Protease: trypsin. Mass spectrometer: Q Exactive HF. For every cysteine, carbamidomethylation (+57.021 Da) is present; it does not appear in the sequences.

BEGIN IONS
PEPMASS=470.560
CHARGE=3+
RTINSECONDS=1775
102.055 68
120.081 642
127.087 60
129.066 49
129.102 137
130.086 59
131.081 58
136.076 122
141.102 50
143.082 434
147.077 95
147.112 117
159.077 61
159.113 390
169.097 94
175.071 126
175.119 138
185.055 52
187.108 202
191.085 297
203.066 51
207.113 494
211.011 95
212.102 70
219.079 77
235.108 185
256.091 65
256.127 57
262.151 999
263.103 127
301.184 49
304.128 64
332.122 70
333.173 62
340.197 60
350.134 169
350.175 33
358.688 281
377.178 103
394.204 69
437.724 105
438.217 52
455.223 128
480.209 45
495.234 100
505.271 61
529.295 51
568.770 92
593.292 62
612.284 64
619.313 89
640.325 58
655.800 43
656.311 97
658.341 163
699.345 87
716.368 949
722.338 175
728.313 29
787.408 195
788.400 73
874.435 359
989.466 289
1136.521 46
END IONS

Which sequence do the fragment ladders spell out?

In neutral form, the 3+ precursor at m/z 470.560 has a mass of 1408.658 Da.

Here is the y series, read from the C-terminus and starting from water plus a proton (19.018):
y1 175.119: +156.101 = R
y2 262.151: +87.032 = S
y3 377.178: +115.027 = D
y4 505.271: +128.093 = K
y5 619.313: +114.042 = N
y6 716.368: +97.055 = P
y7 787.408: +71.040 = A
y8 874.435: +87.027 = S
y9 989.466: +115.031 = D
y10 1136.521: +147.055 = F
End of the y ladder to MH+: 273.14 = a stretch that the mass alone does not identify

Putting the steps together: {273.14}FDSAPNKDSR. This is not a full sequence.

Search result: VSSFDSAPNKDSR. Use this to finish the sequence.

VSS weighs 273.132, for the gap of 273.14.
Total: 1408.658 Da calculated, 1408.658 Da from the precursor.

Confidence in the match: very high
Annotated peaks: 262.151 -> y2 | 716.368 -> y6 | 120.081 -> immonium F | 207.113 -> internal SF-CO | 159.113 -> a2 | 874.435 -> y8 | 989.466 -> y9 | 358.688 -> y6^2+ | 187.108 -> b2 | 787.408 -> y7 | 235.108 -> internal SF | 350.134 -> internal SFD | 175.119 -> y1 | 455.223 -> internal PNKD | 263.103 -> internal FD | 175.071 -> internal SS | 437.724 -> y8^2+ | 377.178 -> y3 | 495.234 -> y9^2+ | 147.077 -> internal SS-CO | 169.097 -> b2-H2O | 568.770 -> y10^2+ | 619.313 -> y5 | 699.345 -> y6-NH3 | 212.102 -> internal PN | 332.122 -> internal SFD-H2O | 394.204 -> y7^2+ | 612.284 -> y11^2+ | 159.077 -> internal SA | 505.271 -> y4 | 340.197 -> internal PNK | 131.081 -> internal SA-CO | 256.127 -> b3-H2O | 185.055 -> internal DS-H2O | 203.066 -> internal DS | 1136.521 -> y10 | 655.800 -> y12^2+ | 350.175 -> y6-NH3^2+